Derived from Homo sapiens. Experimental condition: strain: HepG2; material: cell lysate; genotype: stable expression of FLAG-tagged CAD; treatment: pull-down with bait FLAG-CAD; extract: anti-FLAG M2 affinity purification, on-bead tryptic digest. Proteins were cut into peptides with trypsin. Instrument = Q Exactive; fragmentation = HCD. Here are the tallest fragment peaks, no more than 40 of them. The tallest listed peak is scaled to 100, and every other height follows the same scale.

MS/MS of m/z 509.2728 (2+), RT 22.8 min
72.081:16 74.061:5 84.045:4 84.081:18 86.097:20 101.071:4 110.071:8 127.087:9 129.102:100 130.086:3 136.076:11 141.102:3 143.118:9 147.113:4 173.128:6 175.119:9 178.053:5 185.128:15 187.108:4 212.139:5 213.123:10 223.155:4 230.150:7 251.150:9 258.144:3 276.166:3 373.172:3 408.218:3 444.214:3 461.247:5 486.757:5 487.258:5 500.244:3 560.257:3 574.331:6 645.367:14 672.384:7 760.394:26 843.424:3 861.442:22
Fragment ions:
mz,ion
72.081,imm. V
74.061,imm. T
86.097,imm. L/I
129.102,a1
175.119,y1
185.128,AL internal
230.150,a2
258.144,b2
276.166,y2
373.172,b3
461.247,y4
574.331,y5
645.367,y6
760.394,y7
843.424,b8
861.442,y8
Peptide: (+57.02)-VTDALNATR
Confidence in the match: strong, 85%
Runners-up: something else (very weak, 15%)
Modifications: carbamidomethylation on the N-terminus; Elemental formula: C41H72N14O16; Error: +5.9 ppm; Share of listed intensity explained: 64%; Cleavages seen: 7 of 8; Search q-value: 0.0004; Source protein: 60 kDa heat shock protein, mitochondrial (HSPD1, P10809); Location: 421-429